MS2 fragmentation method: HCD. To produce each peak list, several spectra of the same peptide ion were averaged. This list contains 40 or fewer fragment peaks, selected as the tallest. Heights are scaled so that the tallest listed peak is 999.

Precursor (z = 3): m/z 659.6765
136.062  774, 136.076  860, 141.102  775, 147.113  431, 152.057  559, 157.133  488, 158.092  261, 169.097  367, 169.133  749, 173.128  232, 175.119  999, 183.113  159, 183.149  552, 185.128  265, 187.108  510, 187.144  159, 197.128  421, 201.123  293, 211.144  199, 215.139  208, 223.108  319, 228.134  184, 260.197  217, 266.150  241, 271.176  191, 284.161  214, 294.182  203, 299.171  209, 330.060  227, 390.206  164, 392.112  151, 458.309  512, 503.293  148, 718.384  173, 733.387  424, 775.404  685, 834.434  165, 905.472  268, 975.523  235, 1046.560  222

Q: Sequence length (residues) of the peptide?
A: It contains 19 residues.

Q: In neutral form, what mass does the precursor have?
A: 1976.008 Da, obtained as 3 × (m/z − 1.00728).

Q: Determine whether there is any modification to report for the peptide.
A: No, none to report.

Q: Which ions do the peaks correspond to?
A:
- 175.12: y1
- 136.08: imm Y
- 775.40: y7
- 157.13: a2
- 185.13: b2
- 158.09: y1-NH3
- 975.52: y9
- 1046.56: y10
- 299.17: b3
- 271.18: a3
- 718.38: y6
- 390.21: y3
- 503.29: y4

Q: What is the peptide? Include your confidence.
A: ALNYAAQQAASLGSQLQSR
How sure: 0.99

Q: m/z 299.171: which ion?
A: m/z: 299.171 | Ion: b3 | Description: the first 3 residues (ALN), charge 1+

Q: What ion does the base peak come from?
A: m/z: 175.119 | Ion: y1 | Description: the last residue (R), charge 1+

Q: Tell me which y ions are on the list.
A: y1, y3, y4, y6, y7, y9 and y10.